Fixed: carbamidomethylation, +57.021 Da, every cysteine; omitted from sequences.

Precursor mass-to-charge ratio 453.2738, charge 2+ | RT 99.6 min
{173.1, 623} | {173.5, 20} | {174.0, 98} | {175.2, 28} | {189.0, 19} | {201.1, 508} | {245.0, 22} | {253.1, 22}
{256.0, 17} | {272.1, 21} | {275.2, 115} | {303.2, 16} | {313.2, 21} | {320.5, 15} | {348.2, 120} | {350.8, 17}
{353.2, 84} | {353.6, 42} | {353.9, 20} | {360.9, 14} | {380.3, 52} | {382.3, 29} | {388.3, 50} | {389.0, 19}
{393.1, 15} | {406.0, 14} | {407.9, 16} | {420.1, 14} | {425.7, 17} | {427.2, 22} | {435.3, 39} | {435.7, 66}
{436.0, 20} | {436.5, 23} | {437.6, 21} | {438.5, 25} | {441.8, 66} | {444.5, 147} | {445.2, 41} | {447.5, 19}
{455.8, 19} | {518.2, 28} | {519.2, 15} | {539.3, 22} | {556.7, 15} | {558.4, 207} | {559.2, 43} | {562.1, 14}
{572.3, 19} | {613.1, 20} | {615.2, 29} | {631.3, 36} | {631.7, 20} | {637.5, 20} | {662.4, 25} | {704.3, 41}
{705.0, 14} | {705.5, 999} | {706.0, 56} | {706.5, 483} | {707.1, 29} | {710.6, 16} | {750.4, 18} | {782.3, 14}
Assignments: y7 (705.5), a2 (173.1), b2 (201.1), y6 (558.4), p-H2O 2+ (444.5), b3 (348.2), y3 (275.2), y7 2+ (353.2), y4 (388.3), y6 iso1 (559.2), b6 (631.3), b5 (518.2)
Leading candidate: SLFGLLGAK (fairly high)
PTMs: none | Theoretical neutral mass: 904.5382 Da | Error: -5.7 ppm | Share of listed intensity explained: 62% | Bond coverage: 4 of 8 | Organism: Prymnesium parvum

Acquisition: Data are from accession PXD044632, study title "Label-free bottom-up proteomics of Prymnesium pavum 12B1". In terms of species, the sample is from Prymnesium parvum. Sample conditions: strain: 12B1; material: lyophilized cell pellet; extract: tryptic peptides (urea/SDS lysate). Digestion of the proteins employed trypsin. Peptides were fragmented with CID and the spectra were recorded on Orbitrap Fusion. MS2 resolution: low (0.5 m/z tolerance).